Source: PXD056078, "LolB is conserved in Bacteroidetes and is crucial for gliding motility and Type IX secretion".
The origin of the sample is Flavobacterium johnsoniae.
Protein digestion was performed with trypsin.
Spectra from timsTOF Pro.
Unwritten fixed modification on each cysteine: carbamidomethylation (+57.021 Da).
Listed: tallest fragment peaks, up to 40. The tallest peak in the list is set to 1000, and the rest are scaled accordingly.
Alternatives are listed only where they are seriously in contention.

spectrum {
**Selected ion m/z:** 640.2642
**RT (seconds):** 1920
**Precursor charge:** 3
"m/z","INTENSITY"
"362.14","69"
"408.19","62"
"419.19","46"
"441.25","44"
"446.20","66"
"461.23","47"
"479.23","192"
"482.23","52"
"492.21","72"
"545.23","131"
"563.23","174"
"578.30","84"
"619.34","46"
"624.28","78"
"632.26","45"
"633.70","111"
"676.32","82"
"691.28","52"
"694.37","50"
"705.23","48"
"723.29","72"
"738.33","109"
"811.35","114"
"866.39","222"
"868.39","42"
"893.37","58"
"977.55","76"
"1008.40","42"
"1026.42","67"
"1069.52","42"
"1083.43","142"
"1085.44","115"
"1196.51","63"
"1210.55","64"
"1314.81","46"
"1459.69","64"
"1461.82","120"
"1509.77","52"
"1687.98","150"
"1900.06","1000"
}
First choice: SFDAAACIGCGACVATCK 99%
Elemental formula: C76H123N23O27S4
Calculated mass: 1917.7842 Da
Intensity explained: 32%
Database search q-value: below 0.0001
Measured neutral mass: 1917.771 Da
Stretches of unproven order: S1-A5, A6-C7, G11-A12, T16-K18
Peak labels:
| m/z | ion |
|---|---|
| 408.19 | y3 |
| 479.23 | y4 |
| 578.30 | y5 |
| 738.33 | y6 |
| 866.39 | y8 |
| 1026.42 | y9 |
| 1083.43 | y10 |
| 1196.51 | y11 |
| 492.21 | b5 |
| 723.29 | b7 |
| 893.37 | b9 |
| 461.23 | y4-H2O |
| 1008.40 | y9-H2O |
| 545.23 | b6-H2O |